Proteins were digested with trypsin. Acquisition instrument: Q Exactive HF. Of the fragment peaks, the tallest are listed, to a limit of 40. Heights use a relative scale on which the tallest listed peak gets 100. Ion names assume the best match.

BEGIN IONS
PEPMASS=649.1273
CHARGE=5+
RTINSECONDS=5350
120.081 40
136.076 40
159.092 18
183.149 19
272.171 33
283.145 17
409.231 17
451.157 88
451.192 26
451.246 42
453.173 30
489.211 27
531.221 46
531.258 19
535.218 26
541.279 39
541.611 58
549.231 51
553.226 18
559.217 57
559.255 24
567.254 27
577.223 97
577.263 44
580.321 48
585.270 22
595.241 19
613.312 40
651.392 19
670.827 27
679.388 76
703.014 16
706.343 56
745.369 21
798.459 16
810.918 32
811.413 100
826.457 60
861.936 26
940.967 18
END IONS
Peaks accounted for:
272.171,y2 +PR
409.231,y3 +H
613.312,y11++
670.827,y12++ +N[Deamidated]
706.343,y13++ +A
811.413,y15++ +PI
861.936,y16++ +T
940.967,y18++ +SA
580.321,b6
679.388,b7 +V
826.457,b8 +F
651.392,a7
798.459,a8
120.081,immonium F
136.076,immonium Y
159.092,immonium W
Putative IDs:
  RTPPAGVFYQGWSATPIAN[Deamidated]GSLGHDIHHPR selected as M+1 (0.90)
Modifications: deamidation on N19 | Molecular formula: C146H214N44O41 | Backbone bonds with an ion: 11 of 29 | Precursor neutral mass: 3240.600 Da (M+1 peak) | Order taken from the database: R1-G6, Y9-W12, S13-A14, P16-I17, G20-H27, P29-R30